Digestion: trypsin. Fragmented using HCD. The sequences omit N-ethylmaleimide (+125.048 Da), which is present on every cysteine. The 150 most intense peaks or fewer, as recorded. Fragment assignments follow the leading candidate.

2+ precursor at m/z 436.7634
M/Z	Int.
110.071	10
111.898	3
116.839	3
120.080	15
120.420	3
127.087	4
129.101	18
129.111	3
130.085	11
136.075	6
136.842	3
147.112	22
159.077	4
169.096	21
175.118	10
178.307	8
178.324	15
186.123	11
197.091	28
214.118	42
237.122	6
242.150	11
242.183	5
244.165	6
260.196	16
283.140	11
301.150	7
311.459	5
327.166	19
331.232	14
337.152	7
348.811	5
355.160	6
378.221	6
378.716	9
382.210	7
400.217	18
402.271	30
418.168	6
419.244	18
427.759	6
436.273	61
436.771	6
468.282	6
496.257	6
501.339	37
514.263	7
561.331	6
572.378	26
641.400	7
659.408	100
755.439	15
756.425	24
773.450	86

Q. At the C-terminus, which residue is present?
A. That is lysine (K).

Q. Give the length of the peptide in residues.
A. Number of residues: 9.

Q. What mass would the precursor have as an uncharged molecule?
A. Neutral mass: 871.512 Da; formula: (m/z − 1.00728) × 2.

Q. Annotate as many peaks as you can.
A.
  147.112 y1
  260.196 y2
  331.232 y3
  402.271 y4
  501.339 y5
  572.378 y6
  659.408 y7
  773.450 y8
  214.118 b2
  301.150 b3
  129.101 y1-H2O
  130.085 y1-NH3
  641.400 y7-H2O
  755.439 y8-H2O
  756.425 y8-NH3
  378.221 y8-H2O^2
  378.716 y8-NH3^2
  197.091 b2-NH3
  283.140 b3-H2O
  355.160 b4-NH3
  186.123 a2
  427.759 parent-H2O^2
  159.077 int(SA)
  242.150 int(AVA)

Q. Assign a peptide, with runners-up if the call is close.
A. VNSAVAAIK [0.99]

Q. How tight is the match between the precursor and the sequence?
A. Taking 436.7636 as the calculated m/z, the error equals -0.5 ppm.